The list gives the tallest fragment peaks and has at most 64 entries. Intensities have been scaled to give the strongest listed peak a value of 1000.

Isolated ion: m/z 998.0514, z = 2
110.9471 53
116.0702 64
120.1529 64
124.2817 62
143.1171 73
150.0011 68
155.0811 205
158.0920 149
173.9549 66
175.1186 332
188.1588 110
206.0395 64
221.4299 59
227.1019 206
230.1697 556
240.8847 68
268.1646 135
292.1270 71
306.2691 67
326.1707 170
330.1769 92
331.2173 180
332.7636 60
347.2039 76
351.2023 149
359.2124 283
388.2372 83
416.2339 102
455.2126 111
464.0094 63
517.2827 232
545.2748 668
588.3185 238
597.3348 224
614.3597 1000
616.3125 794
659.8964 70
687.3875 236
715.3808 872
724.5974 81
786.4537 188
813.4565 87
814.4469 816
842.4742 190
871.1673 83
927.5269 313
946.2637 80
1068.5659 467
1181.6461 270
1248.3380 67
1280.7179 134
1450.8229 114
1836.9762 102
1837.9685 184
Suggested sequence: (tmt)-EGEAVVLPEVEPGLTAR
Probability: 99%
Modified residues: a TMT 6/10/11-plex tag on the N-terminus
Elemental formula: C85[13C]4H148N21[15N]O29
Calculated monoisotopic mass: 1994.0887 Da
Mass error: -0.2 ppm
Share of listed intensity explained: 83%
Cleavages seen: 11 of 16
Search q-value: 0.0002
Species: Homo sapiens
Stretches of unproven order: P8-E9, V10-E11, P12-L14, T15-A16
Fragment annotation: y1 (175.1186); y3 (347.2039); y6 (614.3597); y8 (842.4742); y10 (1068.5659); y11 (1181.6461); y12 (1280.7179); y14 (1450.8229); b1 (359.2124); b2 (416.2339); b3 (545.2748); b4 (616.3125); b5 (715.3808); b6 (814.4469); b7 (927.5269); y1-NH3 (158.0920); y3-NH3 (330.1769); y6-NH3 (597.3348); a1 (331.2173); a2 (388.2372); a3 (517.2827); a4 (588.3185); a5 (687.3875); a6 (786.4537); int PG (155.0811); int PE (227.1019); int PGL (268.1646); int PEV (326.1707); int PEVE (455.2126); intact tag (230.1697)

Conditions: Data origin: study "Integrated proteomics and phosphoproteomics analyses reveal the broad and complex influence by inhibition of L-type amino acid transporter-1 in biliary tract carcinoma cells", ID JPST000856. Taxonomy: Homo sapiens. Protease: trypsin. The peptides were measured on Q Exactive.